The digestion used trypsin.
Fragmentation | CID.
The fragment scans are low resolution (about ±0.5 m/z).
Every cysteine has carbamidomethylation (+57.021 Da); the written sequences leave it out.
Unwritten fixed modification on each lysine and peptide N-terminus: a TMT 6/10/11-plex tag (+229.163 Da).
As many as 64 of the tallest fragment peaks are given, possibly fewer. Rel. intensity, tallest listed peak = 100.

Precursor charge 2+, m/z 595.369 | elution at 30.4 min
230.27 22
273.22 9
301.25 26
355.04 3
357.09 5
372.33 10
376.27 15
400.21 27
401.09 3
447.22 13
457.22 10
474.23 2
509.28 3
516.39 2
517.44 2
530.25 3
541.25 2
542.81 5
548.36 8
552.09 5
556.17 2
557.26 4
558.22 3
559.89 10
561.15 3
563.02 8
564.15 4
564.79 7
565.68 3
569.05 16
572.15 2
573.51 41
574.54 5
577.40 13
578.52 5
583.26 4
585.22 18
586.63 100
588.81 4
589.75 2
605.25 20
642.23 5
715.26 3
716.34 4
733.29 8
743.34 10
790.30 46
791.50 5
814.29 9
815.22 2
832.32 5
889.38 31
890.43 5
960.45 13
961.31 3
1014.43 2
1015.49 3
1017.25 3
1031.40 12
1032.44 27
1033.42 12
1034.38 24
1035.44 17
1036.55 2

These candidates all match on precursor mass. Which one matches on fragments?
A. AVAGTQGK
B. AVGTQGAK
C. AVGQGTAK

C, sequence AVGQGTAK.

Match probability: 99%
Explained peaks: 586.63 (precursor-H2O^2), 790.30 (y6), 889.38 (y7), 400.21 (b2), 301.25 (b1), 605.25 (y4), 585.22 (b4), 376.27 (y1), 447.22 (y2), 457.22 (b3), 743.34 (b6), 372.33 (a2), 273.22 (a1), 814.29 (b7), 733.29 (y5), 548.36 (y3), 642.23 (b5), 890.43 (y7+i), 557.26 (a4), 716.34 (y5-NH3), 530.25 (y3-H2O), 401.09 (b2+i), 815.22 (b7+i)